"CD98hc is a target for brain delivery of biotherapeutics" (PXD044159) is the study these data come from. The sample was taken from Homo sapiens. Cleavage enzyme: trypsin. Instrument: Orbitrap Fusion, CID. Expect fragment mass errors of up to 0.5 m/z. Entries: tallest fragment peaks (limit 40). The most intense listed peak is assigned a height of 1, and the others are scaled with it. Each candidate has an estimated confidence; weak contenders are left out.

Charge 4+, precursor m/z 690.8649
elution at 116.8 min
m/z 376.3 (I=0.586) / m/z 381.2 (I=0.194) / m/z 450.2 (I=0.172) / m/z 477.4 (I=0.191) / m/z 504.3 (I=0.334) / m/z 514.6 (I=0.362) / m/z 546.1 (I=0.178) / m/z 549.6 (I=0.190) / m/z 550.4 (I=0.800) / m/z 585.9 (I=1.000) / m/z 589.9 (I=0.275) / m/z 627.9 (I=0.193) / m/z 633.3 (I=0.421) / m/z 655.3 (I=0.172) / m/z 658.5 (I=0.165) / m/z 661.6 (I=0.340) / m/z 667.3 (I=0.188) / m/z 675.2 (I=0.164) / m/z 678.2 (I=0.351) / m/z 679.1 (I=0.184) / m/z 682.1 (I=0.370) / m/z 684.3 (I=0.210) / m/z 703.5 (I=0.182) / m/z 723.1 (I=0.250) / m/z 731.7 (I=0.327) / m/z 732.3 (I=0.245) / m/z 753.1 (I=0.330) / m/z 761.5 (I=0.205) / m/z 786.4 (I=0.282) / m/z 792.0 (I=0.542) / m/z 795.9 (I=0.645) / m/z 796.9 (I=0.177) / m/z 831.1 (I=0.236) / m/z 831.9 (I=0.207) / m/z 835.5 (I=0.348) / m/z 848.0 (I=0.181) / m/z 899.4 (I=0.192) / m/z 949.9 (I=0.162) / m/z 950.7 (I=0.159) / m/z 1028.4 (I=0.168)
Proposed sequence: (tmt)-ALENELEAAQGNLSQTTQEQK(tmt)
Match probability: 99%
PTMs: a TMT 6/10/11-plex tag on the N-terminus and a TMT 6/10/11-plex tag on K21
Elemental formula: C110[13C]8H196N30[15N]2O43
Calculated mass: 2759.4343 Da
Error: -1.4 ppm
Bonds covered: 11 of 20
Species: Homo sapiens
Neutral mass: 2759.430 Da
Order not fixed by the main ion series: A1-E5, L6-A9, N12-L13, Q15-T16
Marked peaks: 376.3 [y1], 381.2 [y4++], 504.3 [y2], 589.9 [y8++], 633.3 [y3], 678.2 [b11++], 703.5 [y10++], 731.7 [y11++], 761.5 [y4], 786.4 [b5], 792.0 [b13++], 795.9 [y12++], 835.5 [b14++], 899.4 [b6 or b15++], 949.9 [b16++]